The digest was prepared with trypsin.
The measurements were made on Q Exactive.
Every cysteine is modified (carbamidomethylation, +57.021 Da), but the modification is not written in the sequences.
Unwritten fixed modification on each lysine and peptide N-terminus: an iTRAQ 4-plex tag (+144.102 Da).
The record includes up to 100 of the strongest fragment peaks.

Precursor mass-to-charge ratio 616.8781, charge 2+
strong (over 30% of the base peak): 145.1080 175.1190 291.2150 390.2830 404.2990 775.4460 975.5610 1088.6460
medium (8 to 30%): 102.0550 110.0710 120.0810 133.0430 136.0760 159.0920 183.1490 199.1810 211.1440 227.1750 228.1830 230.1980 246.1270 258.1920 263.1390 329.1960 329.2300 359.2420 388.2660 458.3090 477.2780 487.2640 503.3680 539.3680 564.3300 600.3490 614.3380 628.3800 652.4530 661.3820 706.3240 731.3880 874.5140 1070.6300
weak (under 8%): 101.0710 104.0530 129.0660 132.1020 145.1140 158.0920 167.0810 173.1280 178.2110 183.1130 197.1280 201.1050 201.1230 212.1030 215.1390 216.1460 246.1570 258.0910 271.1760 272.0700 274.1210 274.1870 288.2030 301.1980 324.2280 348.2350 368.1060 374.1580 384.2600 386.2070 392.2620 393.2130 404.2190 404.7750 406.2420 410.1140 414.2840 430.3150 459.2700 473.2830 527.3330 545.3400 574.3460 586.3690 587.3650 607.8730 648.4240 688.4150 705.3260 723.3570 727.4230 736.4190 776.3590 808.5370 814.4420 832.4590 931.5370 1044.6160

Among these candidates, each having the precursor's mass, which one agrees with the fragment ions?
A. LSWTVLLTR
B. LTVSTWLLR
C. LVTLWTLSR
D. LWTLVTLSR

LTVSTWLLR, listed as B. Matched fragment ions of the b and y series: 3 for A, 11 for B, 5 for C and 3 for D.

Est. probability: 99%
Peak assignments: y1 +R = 175.1190, y2 +L = 288.2030, y4 +WL = 587.3650, y5 +T = 688.4150, y6 +S = 775.4460, y7 +V = 874.5140, y8 +T = 975.5610, b1 +L = 258.1920, b2 +T = 359.2420, b3 +V = 458.3090, b4 +S = 545.3400, y1-NH3 = 158.0920, y2-NH3 = 271.1760, y3-NH3 = 384.2600, b4-H2O = 527.3330, b5-H2O = 628.3800, a1 = 230.1980, a3 = 430.3150, precursor-H2O++ = 607.8730, Imm-W = 159.0920, intact tag = 145.1080